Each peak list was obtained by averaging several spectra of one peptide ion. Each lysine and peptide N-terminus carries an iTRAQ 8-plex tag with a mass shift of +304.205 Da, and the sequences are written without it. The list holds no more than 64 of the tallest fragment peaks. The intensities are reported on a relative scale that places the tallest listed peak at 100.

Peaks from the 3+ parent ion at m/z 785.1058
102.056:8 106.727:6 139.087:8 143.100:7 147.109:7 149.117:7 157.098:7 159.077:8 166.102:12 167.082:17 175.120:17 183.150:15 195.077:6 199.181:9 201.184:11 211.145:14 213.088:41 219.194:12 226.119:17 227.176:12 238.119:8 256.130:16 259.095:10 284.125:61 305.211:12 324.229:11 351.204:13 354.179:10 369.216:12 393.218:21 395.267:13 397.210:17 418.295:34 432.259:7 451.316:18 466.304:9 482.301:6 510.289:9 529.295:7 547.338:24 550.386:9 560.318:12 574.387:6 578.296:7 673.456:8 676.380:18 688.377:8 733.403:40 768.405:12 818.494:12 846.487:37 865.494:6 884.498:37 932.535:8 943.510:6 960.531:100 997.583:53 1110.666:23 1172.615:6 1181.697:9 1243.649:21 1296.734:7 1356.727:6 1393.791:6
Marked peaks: [(175.120, "y1"), (432.259, "y4"), (560.318, "y5"), (688.377, "y6"), (393.218, "y7++"), (884.498, "y8"), (997.583, "y9"), (1110.666, "y10"), (1181.697, "y11"), (1296.734, "y12"), (1393.791, "y13"), (418.295, "b1"), (547.338, "b2"), (676.380, "b3"), (733.403, "b4"), (846.487, "b5"), (960.531, "b6"), (1172.615, "b8"), (1243.649, "b9"), (1356.727, "b10"), (768.405, "y7-NH3"), (943.510, "b6-NH3"), (818.494, "a5"), (932.535, "a6"), (157.098, "int GV"), (199.181, "int IL-CO"), (213.088, "int PN(deam)"), (226.119, "int PQ"), (227.176, "int IL"), (259.095, "int EE"), (284.125, "int PN(deam)A"), (354.179, "int PQQ"), (397.210, "int PN(deam)AI"), (510.289, "int PN(deam)AIL"), (102.056, "imm(E)"), (305.211, "intact tag")]
Matches:
1. LEEGLNPN(deam)AILVPQQGVTR (confident, 99%)
Modifications: deamidation on N8
Theoretical neutral mass: 2352.2956 Da
Matched intensity: 72%
Source protein: Multidrug efflux pump subunit AcrA (acrA, P0AE06)
Protein positions: 297-315
Order not shown by the fragments: G16-T18

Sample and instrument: Organism of origin: Escherichia coli. Ions fragmented via HCD.